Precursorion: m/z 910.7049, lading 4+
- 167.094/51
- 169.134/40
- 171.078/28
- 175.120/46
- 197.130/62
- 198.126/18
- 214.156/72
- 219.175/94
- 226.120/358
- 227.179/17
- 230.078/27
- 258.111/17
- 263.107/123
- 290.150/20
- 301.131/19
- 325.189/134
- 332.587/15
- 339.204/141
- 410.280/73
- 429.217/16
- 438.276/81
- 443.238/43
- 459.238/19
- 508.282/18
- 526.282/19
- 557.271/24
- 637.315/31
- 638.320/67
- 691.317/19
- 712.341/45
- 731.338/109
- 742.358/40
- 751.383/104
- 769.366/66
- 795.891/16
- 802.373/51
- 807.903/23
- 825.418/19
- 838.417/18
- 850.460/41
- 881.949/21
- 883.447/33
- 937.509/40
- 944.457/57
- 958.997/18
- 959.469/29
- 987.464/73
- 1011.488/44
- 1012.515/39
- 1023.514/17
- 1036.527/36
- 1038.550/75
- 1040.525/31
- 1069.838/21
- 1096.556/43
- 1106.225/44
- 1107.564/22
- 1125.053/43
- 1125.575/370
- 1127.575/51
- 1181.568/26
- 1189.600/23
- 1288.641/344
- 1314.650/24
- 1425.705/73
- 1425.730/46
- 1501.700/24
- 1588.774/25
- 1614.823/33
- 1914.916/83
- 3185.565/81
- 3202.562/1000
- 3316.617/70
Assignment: VPQIPFGSSVHIEPYTE[Carbamidomethyl]LYHYSTSVITSSSTR [weak, 60%]; else VPQIPFGSSVH[Carbamidomethyl]IEPYTELYHYSTSVITSSSTR [very weak, 5%]; else another sequence or form [very weak, 35%]
Observed mass: 3638.790 Da
Assignments under the best match:
  175.120 y1
  638.320 y6
  751.383 y7
  850.460 y8
  937.509 y9
  1038.550 y10
  1125.575 y11
  1288.641 y12
  1425.705 y13
  1588.774 y14
  944.457 y16^2
  1125.053 y19^2
  1314.650 y22^2
  3202.562 y28
  197.130 b2
  325.189 b3
  438.276 b4
  1107.564 y11-H2O
  3185.565 y28-NH3
  169.134 a2
  410.280 a4
  198.126 int PQ-CO
  226.120 int PQ
  301.131 int YH
  339.204 int PQI

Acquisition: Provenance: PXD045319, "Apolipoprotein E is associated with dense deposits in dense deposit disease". Taxon: Homo sapiens. Experimental condition: material: laser-microdissected glomeruli (FFPE kidney biopsy); clinical group: dense deposit disease. Protein cleavage by trypsin.